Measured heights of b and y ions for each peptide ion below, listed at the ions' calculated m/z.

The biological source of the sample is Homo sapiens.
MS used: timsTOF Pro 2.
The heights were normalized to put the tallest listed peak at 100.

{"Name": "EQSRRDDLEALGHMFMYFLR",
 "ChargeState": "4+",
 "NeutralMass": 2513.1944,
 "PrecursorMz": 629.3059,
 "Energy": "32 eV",
 "ms2": [[1007.4873,28,"y16++"],[876.4437,53,"y6"],[757.8678,15,"y12++"],[754.3660,53,"b13++"],[729.3752,50,"y5"],[685.8366,32,"b12++"],[601.2859,82,"y9++"],[600.7838,16,"b10++"],[598.3348,57,"y4"],[572.7751,28,"y8++"],[565.2653,27,"b9++"],[444.2019,100,"b7++"],[435.2714,38,"y3"]]}

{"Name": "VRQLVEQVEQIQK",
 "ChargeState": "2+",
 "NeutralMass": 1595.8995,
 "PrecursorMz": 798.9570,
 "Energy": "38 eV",
 "ms2": [[1450.8013,15,"b12"],[1322.7427,38,"b11"],[1209.6586,21,"b10"],[1100.5946,33,"y9"],[1081.6000,100,"b9"],[1001.5262,15,"y8"],[952.5574,77,"b8"],[853.4890,62,"b7"],[725.4305,65,"b6"],[645.3566,30,"y5"],[596.3879,15,"b5"],[516.3140,89,"y4"],[497.3195,76,"b4"],[388.2554,17,"y3"],[275.1714,70,"y2"],[256.1768,58,"b2"]]}

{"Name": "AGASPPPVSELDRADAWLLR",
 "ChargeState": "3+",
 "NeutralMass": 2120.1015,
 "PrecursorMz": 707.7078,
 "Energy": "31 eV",
 "ms2": [[961.5101,19,"y17++"],[917.9941,34,"y16++"],[917.4601,67,"b18++"],[869.4678,69,"y15++"],[820.9414,34,"y14++"],[578.2933,100,"b7"],[288.2030,89,"y2"]]}

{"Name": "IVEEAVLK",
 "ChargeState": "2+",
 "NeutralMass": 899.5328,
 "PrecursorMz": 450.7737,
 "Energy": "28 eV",
 "ms2": [[787.4560,41,"y7"],[688.3876,100,"y6"],[641.3505,11,"b6"],[559.3450,66,"y5"],[471.2449,12,"b4"]]}

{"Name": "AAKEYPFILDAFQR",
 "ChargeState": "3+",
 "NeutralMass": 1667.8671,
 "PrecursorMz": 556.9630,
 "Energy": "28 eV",
 "ms2": [[920.4876,31,"b8"],[862.4781,14,"y7"],[807.4036,70,"b7"],[749.3940,30,"y6"],[636.3100,18,"y5"],[521.2831,100,"y4"]]}

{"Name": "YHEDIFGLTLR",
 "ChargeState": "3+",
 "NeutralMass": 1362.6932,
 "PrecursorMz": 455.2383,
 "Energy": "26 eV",
 "ms2": [[805.3515,46,"b6"],[658.2831,49,"b5"],[559.3562,100,"y5"],[545.1990,56,"b4"],[502.3347,82,"y4"],[430.1721,94,"b3"],[389.2507,59,"y3"],[301.1295,97,"b2"],[288.2030,87,"y2"]]}